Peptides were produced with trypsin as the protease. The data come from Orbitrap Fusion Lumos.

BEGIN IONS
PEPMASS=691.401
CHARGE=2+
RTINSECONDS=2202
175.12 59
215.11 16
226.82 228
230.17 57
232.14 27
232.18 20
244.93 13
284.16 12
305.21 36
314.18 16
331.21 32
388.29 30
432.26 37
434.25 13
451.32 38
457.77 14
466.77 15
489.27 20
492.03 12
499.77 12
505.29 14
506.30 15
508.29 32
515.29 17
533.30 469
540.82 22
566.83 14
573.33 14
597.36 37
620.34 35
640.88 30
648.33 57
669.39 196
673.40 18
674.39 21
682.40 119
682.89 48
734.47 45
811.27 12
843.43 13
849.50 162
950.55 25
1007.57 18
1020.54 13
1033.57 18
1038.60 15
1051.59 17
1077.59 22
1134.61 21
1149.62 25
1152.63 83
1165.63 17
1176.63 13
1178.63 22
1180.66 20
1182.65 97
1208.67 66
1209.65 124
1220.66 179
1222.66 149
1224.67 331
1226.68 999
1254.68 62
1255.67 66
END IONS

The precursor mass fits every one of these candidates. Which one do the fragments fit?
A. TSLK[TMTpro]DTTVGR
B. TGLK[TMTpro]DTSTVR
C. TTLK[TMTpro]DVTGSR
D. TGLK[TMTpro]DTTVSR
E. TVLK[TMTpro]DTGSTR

Answer: A
For the b and y ions, the match counts are 13 for A, 3 for B, 3 for C, 2 for D and 2 for E.

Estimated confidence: 99%
Marked peaks: 533.30: y5 | 849.50: b5 | 682.40: p-18(2+) | 175.12: y1 | 648.33: y6 | 682.89: p-17(2+) | 734.47: b4 | 597.36: y8(2+) | 432.26: y4 | 305.21: whole tag | 331.21: y3 | 640.88: y9(2+) | 232.14: y2 | 950.55: b6 | 540.82: y7(2+) | 1033.57: b7-18 | 515.29: y5-18 | 1051.59: b7 | 314.18: y3-17 | 215.11: y2-17 | 466.77: b6-18(2+) | 566.83: b8-18(2+) | 284.16: b3-18